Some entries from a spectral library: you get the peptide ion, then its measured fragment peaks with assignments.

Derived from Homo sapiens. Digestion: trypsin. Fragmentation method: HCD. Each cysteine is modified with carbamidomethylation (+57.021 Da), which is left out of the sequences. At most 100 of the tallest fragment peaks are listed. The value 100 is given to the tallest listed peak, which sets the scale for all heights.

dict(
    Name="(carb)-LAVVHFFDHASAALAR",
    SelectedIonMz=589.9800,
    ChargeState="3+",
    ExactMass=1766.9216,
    masses=[129.102,581.350,588.348,133.086,659.383,157.097,228.134,120.081,175.119,812.440,671.836,286.140,173.056,811.937,566.330,1058.540,838.467,603.307,796.445,211.145,183.150,721.371,1205.610,327.203,237.135,185.129,177.113,157.134,143.118,501.315,277.216,911.469,136.076,147.113,675.406,304.165,951.556,285.135,770.909,217.137,924.517,169.098,226.155,806.426,145.061,199.181,986.600,637.891,212.103,547.228,257.140,130.087,701.464,972.506,538.351,147.102,417.251,384.204,171.113,324.228,130.065,245.131,987.588,199.109,476.282,430.279,399.223,532.823,537.952,288.203,316.169,215.139,185.165,929.488,665.390,387.901,187.145,456.240,159.092,469.278,141.103,1156.688,398.726,662.831,646.297,197.128,173.129,474.267,555.284,792.942,165.091,166.061,448.224,654.353,227.176,131.070,579.350,239.149,338.206,270.181],
    heights=[100,97,79,74,66,63,62,59,50,49,49,48,48,39,38,37,37,33,33,33,33,32,29,28,27,27,27,25,24,23,23,22,22,22,21,21,21,20,20,19,18,18,17,17,16,16,16,15,15,15,15,15,14,14,14,14,14,13,13,13,13,13,12,12,12,12,12,12,12,11,11,11,11,11,11,11,10,10,10,10,10,10,9,9,9,9,9,9,9,9,9,8,8,8,8,8,8,8,8,8],
    ann=["a1","","y6","","y7","b1","b2","F immonium","y1","","y12^2","","","","","y10","","y11^2","y8","","","y13^2","y11","b3","","","","","","y5","","y9","","","","","","","y14^2","","","","","y15^2","","","","","","int(HFFD)","","","","","","","","int(VHF)","","","","","","","","y4","","","y15^3","","","","","","","","","y9^2","","","","","y8^2","y12-H2O^2","","","","","b9^2","","","","","","","","","","","int(AVV)"]
)
Match confidence: 99%